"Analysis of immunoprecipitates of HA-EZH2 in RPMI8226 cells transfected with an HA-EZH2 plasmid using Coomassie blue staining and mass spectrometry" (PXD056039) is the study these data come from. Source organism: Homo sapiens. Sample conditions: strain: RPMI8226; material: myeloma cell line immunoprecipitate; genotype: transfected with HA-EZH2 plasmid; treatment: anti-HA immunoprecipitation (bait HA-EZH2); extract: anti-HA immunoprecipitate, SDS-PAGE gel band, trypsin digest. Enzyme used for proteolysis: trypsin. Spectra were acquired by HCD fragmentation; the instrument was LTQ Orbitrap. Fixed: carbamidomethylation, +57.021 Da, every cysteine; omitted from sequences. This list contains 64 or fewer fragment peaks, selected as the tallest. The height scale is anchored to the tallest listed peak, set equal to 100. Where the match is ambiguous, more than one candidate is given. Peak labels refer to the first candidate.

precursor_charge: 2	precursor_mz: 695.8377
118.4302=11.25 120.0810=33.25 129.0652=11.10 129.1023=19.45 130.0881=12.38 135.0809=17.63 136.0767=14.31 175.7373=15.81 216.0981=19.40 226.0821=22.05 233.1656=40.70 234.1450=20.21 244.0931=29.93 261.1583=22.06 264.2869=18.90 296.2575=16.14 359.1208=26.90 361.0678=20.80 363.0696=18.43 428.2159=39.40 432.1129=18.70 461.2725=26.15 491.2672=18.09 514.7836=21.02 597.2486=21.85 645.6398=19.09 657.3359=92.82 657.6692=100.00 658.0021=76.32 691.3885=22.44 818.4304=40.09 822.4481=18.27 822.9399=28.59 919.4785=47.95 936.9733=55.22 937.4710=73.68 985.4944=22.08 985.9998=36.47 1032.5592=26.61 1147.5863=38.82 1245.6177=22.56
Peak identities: y1-H2O = 129.1023, y1-NH3 = 130.0881, a2 = 216.0981, b2-H2O = 226.0821, b2 = 244.0931, y2 = 261.1583, b3 = 359.1208, y4 = 461.2725, y7 = 818.4304, y8 = 919.4785, y9 = 1032.5592, y10 = 1147.5863
Call: NEDLTDELSLNK, probability 0.99
Elemental formula: C57H95N15O25 | Calculated monoisotopic mass: 1389.6624 Da | Matched intensity: 26% | Backbone bonds with an ion: 6 of 11 | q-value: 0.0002 | Protein: Dual specificity protein kinase TTK (TTK, P33981) | Neutral mass: 1389.661 Da | Order taken from the database: N1-E2, D6-L8, S9-L10, N11-K12